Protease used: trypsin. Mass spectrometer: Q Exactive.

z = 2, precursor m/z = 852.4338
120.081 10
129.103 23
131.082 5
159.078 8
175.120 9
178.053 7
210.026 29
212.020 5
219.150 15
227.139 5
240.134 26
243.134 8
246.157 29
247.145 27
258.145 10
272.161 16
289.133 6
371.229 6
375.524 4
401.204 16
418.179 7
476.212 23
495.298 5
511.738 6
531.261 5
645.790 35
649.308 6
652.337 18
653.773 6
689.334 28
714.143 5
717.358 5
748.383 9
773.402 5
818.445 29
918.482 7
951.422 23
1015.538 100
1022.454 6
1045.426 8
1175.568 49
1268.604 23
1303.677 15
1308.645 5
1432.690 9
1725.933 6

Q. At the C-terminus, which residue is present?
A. R = arginine.

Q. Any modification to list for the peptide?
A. Yes, the peptide has carbamidomethylation on C6.

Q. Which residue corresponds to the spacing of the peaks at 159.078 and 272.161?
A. They sit 113.083 apart, and that matches leucine or isoleucine (L/I) (residue mass 113.084).

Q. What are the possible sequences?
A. SAIEKC[+57.0215]PGLVQTNMR
Posterior probability: 99%

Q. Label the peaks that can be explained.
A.
* 175.120 = y1
* 649.308 = y5
* 748.383 = y6
* 918.482 = y8
* 1015.538 = y9
* 1175.568 = y10
* 1303.677 = y11
* 652.337 = y11 2+
* 1432.690 = y12
* 773.402 = y13 2+
* 159.078 = b2
* 272.161 = b3
* 401.204 = b4
* 689.334 = b6
* 289.133 = y2-NH3
* 131.082 = a2
* 240.134 = internal-EK-H2O
* 243.134 = internal-IE
* 258.145 = internal-EK
* 371.229 = internal-IEK
* 418.179 = internal-EKC[+57.0215]
* 495.298 = internal-PGLVQ
* 531.261 = internal-IEKC[+57.0215]

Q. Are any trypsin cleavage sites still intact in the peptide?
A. Yes, 1: after K5.

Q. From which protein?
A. Putative 60S ribosomal protein (C3747_35g121, A0A2V2VE32, Trypanosoma cruzi), residues 150 to 164; number of other genes with the same peptide: 1.